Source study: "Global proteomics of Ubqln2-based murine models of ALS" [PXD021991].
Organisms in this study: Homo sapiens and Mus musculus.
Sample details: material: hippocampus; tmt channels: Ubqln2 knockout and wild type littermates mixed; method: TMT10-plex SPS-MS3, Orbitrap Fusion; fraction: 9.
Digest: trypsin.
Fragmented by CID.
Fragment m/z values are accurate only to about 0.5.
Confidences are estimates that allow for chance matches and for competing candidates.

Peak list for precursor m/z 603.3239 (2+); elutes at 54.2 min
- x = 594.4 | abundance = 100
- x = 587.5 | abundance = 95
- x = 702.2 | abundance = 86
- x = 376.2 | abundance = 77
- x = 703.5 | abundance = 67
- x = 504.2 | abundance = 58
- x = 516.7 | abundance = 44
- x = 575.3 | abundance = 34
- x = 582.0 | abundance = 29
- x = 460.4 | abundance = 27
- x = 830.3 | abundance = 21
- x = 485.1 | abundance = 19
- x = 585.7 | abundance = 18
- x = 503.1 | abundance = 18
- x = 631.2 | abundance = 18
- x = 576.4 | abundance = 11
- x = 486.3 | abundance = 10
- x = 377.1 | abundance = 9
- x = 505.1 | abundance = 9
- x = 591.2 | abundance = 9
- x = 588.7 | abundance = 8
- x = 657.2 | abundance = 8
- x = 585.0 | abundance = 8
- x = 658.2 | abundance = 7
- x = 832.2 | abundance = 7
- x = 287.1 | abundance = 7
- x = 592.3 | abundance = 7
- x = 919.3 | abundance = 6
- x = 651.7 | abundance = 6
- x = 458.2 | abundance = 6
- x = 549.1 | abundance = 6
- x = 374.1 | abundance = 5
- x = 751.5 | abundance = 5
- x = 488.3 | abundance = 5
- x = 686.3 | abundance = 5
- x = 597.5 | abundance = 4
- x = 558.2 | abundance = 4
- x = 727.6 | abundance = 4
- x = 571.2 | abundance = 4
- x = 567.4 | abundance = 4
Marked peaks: 376.2 -> y1+, 504.2 -> y2+, 575.3 -> y3+, 703.5 -> y4+, 919.3 -> y6+, 460.4 -> y6++, 516.7 -> y7++, 287.1 -> b2+, 374.1 -> b3+, 503.1 -> b4+, 631.2 -> b5+, 702.2 -> b6+, 830.3 -> b7+, 558.2 -> y3-NH3+, 686.3 -> y4-NH3+, 485.1 -> b4-H2O+, 594.4 -> p-H2O++, 377.1 -> y1+ M+1, 505.1 -> y2+ M+1, 576.4 -> y3+ M+1
Likeliest peptide: (ac)-MLSEQAQK(tmt)
How sure: near certain, 99%
Molecular formula: C48[13C]4H89N12[15N]O17S
Matched intensity: 71%
Backbone bonds with an ion: 7 of 7
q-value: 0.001
Observed mass: 1204.633 Da
Stretches of unproven order: none